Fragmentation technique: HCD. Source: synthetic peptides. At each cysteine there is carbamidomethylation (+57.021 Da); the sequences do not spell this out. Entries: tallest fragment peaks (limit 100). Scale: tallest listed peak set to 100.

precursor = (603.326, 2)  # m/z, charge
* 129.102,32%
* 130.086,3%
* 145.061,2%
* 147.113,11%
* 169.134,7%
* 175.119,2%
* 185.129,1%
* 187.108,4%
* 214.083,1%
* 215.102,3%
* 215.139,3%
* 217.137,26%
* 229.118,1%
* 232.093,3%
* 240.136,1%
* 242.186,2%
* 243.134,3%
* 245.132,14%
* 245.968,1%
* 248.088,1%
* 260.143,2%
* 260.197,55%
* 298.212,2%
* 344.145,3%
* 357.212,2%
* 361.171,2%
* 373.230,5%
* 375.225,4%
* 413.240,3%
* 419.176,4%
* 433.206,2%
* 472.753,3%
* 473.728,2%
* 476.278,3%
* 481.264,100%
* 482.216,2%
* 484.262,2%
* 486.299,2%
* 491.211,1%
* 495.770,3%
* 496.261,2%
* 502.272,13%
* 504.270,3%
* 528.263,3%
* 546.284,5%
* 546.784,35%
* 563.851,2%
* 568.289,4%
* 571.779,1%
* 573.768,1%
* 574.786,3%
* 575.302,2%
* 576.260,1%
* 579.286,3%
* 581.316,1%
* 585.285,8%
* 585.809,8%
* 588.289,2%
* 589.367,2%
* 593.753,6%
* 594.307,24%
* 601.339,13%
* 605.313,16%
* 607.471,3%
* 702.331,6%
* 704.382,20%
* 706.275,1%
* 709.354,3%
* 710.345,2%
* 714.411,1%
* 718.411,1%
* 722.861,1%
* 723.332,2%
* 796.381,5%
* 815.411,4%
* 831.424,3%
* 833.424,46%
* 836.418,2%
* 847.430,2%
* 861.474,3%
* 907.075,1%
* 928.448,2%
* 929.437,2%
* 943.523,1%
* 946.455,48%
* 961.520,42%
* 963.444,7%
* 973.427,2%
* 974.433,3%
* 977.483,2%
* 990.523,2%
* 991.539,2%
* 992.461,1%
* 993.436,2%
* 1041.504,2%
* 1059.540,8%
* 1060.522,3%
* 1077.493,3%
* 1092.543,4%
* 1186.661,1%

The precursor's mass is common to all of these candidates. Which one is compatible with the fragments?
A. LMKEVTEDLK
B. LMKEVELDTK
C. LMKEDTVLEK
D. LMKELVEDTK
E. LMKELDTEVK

Selected: A, LMKEVTEDLK. Matched fragment ions of the b and y series: 18 for A, 14 for B, 12 for C, 12 for D and 14 for E.

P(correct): 0.99
Labelled peaks: 129.102 (y(1)-H2O), 130.086 (y(1)-NH3), 147.113 (y(1)), 217.137 (a(2)), 229.118 (internal EV), 242.186 (y(2)-H2O), 245.132 (b(2)), 260.143 (internal MK), 260.197 (y(2)), 357.212 (y(3)-H2O), 373.230 (b(3)), 375.225 (y(3)), 472.753 (y(8)-NH3++), 473.728 (b(8)++), 481.264 (y(8)++), 484.262 (b(4)-H2O), 502.272 (b(4)), 504.270 (y(4)), 546.784 (y(9)++), 588.289 (y(5)-NH3), 601.339 (b(5)), 605.313 (y(5)), 704.382 (y(6)), 815.411 (y(7)-H2O), 831.424 (b(7)), 833.424 (y(7)), 928.448 (b(8)-H2O), 929.437 (b(8)-NH3), 946.455 (b(8)), 961.520 (y(8)), 1059.540 (b(9))